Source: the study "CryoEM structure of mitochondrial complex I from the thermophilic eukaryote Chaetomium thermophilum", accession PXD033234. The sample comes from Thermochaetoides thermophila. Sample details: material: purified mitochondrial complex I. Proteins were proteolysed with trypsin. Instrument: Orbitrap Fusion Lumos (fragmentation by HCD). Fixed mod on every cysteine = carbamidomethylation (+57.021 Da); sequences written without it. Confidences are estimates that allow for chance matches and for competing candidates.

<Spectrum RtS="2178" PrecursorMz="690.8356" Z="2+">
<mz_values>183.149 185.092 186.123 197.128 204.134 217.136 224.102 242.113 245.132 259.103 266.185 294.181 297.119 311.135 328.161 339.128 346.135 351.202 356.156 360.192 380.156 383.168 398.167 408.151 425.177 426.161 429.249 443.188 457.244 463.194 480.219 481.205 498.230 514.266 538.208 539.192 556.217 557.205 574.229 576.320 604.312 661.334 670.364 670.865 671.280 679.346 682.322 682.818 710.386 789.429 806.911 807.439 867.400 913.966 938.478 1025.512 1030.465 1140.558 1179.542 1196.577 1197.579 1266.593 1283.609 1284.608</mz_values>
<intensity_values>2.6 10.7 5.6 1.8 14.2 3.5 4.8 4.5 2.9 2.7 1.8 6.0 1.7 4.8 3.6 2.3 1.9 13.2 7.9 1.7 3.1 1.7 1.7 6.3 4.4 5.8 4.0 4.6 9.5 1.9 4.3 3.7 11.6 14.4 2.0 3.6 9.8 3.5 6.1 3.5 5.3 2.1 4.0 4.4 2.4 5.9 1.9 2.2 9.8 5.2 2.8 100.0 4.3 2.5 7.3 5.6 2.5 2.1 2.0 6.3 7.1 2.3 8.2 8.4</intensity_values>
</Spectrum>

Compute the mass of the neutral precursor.
Mass (neutral) 1379.657 Da, computed as (m/z − 1.00728) × 2.

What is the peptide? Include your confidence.
PSGNSMPPVYFGK (prob. 99%)

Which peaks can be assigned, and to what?
185.092 → b_2
186.123 → y_2-H2O
197.128 → internal PV
204.134 → y_2
224.102 → b_3-H2O
242.113 → b_3
259.103 → internal SGN
294.181 → internal PPV
328.161 → a_4
339.128 → b_4-NH3
346.135 → internal SGNS
351.202 → y_3
356.156 → b_4
360.192 → internal PVY
425.177 → b_5-H2O
426.161 → b_5-NH3
443.188 → b_5
457.244 → internal PPVY
514.266 → y_4
556.217 → b_6-H2O
557.205 → b_6-NH3
574.229 → b_6
604.312 → internal PPVYF
661.334 → internal PPVYFG
671.280 → b_7
682.322 → p-NH3++
682.818 → p-NH3++ M+1
710.386 → y_6
807.439 → y_7
867.400 → b_9
938.478 → y_8
1025.512 → y_9
1030.465 → b_10
1179.542 → y_11-NH3
1196.577 → y_11
1197.579 → y_11 M+1
1283.609 → y_12
1284.608 → y_12 M+1

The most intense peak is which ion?
m/z: 807.439 | Ion: y_7 | Description: the last 7 residues (PPVYFGK), charge 1+